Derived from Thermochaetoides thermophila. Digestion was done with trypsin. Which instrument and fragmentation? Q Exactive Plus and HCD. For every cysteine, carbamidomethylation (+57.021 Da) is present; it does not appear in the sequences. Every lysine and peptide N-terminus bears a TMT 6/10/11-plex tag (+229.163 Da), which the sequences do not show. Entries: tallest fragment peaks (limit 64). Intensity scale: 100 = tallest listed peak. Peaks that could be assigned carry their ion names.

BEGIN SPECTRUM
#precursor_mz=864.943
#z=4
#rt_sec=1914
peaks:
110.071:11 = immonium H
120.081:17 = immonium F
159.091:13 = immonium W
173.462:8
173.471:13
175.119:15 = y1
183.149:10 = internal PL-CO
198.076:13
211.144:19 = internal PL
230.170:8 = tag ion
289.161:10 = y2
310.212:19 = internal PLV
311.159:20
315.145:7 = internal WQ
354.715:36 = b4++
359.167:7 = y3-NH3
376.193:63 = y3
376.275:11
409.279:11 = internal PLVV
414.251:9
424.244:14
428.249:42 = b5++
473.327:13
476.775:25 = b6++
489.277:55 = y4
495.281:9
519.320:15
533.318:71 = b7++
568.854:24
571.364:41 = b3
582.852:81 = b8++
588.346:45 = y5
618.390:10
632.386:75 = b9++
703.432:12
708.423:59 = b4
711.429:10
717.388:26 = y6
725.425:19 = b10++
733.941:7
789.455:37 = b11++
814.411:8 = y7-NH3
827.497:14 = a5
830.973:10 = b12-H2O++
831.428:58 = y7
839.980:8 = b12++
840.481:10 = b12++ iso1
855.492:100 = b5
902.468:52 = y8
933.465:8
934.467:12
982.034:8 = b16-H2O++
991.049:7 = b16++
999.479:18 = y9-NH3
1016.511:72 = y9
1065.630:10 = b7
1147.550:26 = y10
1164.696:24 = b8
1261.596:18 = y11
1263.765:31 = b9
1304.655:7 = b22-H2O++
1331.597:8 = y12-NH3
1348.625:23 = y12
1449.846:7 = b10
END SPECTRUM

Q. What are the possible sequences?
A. LIDHFPLVVWQTGSGTQSNMNANEVISNR
Confidence: secure, 99%

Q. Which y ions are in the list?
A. y1, y2, y3, y4, y5, y6, y7, y8, y9, y10, y11 and y12.

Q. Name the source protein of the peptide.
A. fumarate hydratase (CTHT_0012530, G0S168, Chaetomium thermophilum), residues 160 to 188.